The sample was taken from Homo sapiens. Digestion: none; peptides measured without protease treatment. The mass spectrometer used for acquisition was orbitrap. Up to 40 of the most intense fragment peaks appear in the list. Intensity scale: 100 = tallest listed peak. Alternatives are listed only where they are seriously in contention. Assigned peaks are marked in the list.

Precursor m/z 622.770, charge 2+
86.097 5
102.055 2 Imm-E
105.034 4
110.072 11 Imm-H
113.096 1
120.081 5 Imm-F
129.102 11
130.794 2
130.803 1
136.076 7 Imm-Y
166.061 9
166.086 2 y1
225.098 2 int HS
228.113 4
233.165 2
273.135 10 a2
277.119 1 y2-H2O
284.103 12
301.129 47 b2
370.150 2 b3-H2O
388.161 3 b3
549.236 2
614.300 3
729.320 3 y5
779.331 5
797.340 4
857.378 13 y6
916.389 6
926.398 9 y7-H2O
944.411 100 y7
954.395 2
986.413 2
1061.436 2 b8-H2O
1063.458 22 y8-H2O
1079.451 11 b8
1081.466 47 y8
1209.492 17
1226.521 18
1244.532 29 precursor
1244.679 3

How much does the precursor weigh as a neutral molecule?
1243.525 Da. Working: subtract the proton mass 1.00728 from the m/z, then multiply by 2.

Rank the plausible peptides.
YHSQDRYEF
Assignment confidence: 99%

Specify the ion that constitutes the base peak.
The ion y7 accounts for m/z 944.411: the last 7 residues (SQDRYEF), charge 1+.

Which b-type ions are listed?
b2, b3 and b8.

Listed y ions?
y1, y5, y6, y7 and y8.